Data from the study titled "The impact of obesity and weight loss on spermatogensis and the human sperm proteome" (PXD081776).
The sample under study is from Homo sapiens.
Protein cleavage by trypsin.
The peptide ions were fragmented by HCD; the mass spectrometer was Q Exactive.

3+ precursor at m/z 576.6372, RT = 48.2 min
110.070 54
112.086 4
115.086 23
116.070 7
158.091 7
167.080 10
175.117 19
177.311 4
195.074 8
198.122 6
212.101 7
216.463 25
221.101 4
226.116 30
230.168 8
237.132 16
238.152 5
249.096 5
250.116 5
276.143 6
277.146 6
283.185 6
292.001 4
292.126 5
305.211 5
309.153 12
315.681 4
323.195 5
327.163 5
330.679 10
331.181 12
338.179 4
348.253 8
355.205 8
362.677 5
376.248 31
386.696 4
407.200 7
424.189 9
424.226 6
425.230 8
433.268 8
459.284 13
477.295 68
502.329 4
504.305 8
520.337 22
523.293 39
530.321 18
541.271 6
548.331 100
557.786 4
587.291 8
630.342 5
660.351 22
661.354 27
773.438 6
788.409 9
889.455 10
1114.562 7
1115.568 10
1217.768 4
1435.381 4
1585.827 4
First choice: [TMTpro]-ATAPQTQHVSPMR
Reliability: 75%
Peak assignments:
110.070 54 immonium H
112.086 4 immonium R-NH3
115.086 23 n/a
116.070 7 n/a
158.091 7 y1-NH3
167.080 10 n/a
175.117 19 y1
177.311 4 n/a
195.074 8 n/a
198.122 6 int(PQ-CO)
212.101 7 n/a
216.463 25 n/a
221.101 4 n/a
226.116 30 int(PQ)
230.168 8 n/a
237.132 16 int(HV)
238.152 5 n/a
249.096 5 n/a
250.116 5 n/a
276.143 6 n/a
277.146 6 n/a
283.185 6 n/a
292.001 4 n/a
292.126 5 n/a
305.211 5 intact tag
309.153 12 int(PQT-H2O)
315.681 4 n/a
323.195 5 n/a
327.163 5 int(PQT)
330.679 10 n/a
331.181 12 n/a
338.179 4 n/a
348.253 8 a1
355.205 8 n/a
362.677 5 n/a
376.248 31 b1
386.696 4 n/a
407.200 7 n/a
424.189 9 n/a
424.226 6 n/a
425.230 8 n/a
433.268 8 n/a
459.284 13 b2-H2O
477.295 68 b2
502.329 4 n/a
504.305 8 n/a
520.337 22 a3
523.293 39 n/a
530.321 18 b3-H2O
541.271 6 n/a
548.331 100 b3
557.786 4 n/a
587.291 8 n/a
630.342 5 n/a
660.351 22 n/a
661.354 27 n/a
773.438 6 b5
788.409 9 n/a
889.455 10 n/a
1114.562 7 n/a
1115.568 10 n/a
1217.768 4 n/a
1435.381 4 n/a
1585.827 4 n/a